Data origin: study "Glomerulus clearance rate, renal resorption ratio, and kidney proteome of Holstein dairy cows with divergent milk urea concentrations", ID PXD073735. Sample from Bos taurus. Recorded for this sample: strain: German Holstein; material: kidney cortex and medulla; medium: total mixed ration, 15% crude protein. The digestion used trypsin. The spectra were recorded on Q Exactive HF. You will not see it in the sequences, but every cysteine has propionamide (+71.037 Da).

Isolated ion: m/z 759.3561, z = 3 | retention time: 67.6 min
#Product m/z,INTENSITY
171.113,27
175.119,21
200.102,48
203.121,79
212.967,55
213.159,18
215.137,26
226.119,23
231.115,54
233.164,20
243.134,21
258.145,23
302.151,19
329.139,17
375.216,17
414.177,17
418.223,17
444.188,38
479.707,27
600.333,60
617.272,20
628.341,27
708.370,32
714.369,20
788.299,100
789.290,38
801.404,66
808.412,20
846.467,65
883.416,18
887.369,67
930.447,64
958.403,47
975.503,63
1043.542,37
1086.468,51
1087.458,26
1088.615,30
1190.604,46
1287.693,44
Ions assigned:
- 375.22: y(3)
- 600.33: y(5)
- 714.37: y(6)
- 801.40: y(7)
- 930.45: y(8)
- 1043.54: y(9)
- 1190.60: y(10)
- 414.18: b(3)
- 788.30: b(7)
- 887.37: b(8)
- 444.19: b(8)^2
- 958.40: b(9)
- 479.71: b(9)^2
- 1086.47: b(10)
- 617.27: b(11)^2
- 258.15: y(2)-18
- 171.11: int AV
- 200.10: int AQ
- 215.14: int LE-28
- 226.12: int PQ
- 243.13: int LE
- 302.15: int MAV
First choice: HFEN[Deamidated]GMAVAQFLESNPQVEK
Reliability: 85%
Close rivals: something else (prob. 15%)
Modifications: deamidation on N4 | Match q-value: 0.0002